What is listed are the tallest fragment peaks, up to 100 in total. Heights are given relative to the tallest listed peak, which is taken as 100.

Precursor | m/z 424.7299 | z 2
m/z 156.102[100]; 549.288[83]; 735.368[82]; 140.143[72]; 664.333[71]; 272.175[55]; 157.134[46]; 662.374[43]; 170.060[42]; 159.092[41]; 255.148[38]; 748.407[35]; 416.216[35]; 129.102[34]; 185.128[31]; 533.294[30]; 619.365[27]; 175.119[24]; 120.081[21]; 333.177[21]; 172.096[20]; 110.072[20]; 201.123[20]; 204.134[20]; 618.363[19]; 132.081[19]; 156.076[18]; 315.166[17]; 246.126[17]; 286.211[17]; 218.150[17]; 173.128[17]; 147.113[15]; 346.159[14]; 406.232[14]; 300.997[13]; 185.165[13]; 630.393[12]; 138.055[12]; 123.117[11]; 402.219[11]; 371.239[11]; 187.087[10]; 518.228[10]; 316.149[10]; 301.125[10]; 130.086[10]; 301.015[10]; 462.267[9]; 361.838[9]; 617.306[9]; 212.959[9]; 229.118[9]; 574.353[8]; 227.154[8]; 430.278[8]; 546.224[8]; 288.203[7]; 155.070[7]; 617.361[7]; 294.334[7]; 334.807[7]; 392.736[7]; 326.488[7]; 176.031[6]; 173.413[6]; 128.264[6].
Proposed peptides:
* IAMK(lac)DAK: strong, 90%
Mass error: -2.5 ppm | Explained intensity: 30% | Cleavages seen: 6 of 6 | Precursor neutral mass: 847.445 Da | Residues the ladder does not order: none
Peak labels:
y1-H2O+ 129.102
y1-NH3+ 130.086
y1+ 147.113
a2+ 157.134
b2+ 185.128
y2-NH3+ 201.123
y2+ 218.150
y3-H2O+ 315.166
y3-NH3+ 316.149
y3+ 333.177
parent-NH3++ 416.216
internal-AMK(lac)D 518.228
y4+ 533.294
y5+ 664.333
y6+ 735.368

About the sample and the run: The origin of the sample is Frankliniella sp. BIOUG14947-G11. The sample: material: whole insect; extract: anti-lactyllysine immunoaffinity enrichment. Peptides were produced with trypsin as the protease. Acquisition: HCD on Q Exactive HF.